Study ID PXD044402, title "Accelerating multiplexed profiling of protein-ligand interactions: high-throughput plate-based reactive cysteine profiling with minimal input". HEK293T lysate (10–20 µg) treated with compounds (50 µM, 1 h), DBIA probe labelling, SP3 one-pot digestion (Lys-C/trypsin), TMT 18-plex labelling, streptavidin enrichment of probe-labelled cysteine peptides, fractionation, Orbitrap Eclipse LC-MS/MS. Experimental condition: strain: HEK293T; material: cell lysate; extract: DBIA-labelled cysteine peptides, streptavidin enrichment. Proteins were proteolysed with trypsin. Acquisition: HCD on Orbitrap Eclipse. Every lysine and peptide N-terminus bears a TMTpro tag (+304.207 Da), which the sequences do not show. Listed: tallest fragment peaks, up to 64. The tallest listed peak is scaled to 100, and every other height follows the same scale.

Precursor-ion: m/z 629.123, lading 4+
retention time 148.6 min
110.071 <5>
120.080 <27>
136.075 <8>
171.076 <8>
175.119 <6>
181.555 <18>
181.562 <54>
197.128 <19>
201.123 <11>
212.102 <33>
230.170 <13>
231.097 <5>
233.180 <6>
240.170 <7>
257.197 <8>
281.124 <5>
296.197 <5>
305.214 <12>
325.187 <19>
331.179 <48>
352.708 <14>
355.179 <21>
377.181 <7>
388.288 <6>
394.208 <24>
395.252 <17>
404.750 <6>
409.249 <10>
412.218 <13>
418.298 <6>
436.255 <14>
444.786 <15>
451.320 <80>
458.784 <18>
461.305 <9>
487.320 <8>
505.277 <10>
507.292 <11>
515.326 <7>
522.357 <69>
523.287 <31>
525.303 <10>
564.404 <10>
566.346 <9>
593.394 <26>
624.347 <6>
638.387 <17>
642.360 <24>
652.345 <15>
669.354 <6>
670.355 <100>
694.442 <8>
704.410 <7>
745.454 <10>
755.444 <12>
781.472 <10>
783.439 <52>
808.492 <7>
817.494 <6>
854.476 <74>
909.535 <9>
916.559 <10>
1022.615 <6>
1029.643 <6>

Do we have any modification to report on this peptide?
No, nothing to report.

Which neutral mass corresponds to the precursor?
First m/z − 1.00728, then × 4: 2512.463 Da.

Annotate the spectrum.
451.320: y1; 522.357: y2; 593.394: y3; 694.442: y4; 781.472: y5; 909.535: y7; 1022.615: y8; 436.255: b1; 523.287: b2; 670.355: b3; 783.439: b4; 854.476: b5; 505.277: b2-H2O; 652.345: b3-H2O; 642.360: a3; 755.444: a4; 201.123: internal-LS; 212.102: internal-PN; 325.187: internal-PNL; 412.218: internal-PNLS; 525.303: internal-PNLSI; 638.387: internal-PNLSII; 120.080: imm. F; 305.214: cleaved tag

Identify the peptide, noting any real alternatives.
MSFIAPNLSIIIGASTAAK
Posterior probability: 0.99
Also possible: none

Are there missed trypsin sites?
No missed sites.

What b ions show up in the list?
b1, b2, b3, b4 and b5.

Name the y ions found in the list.
y1, y2, y3, y4, y5, y7 and y8.

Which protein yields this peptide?
U4/U6 small nuclear ribonucleoprotein Prp31 (PRPF31, Q8WWY3), residues 212 to 230.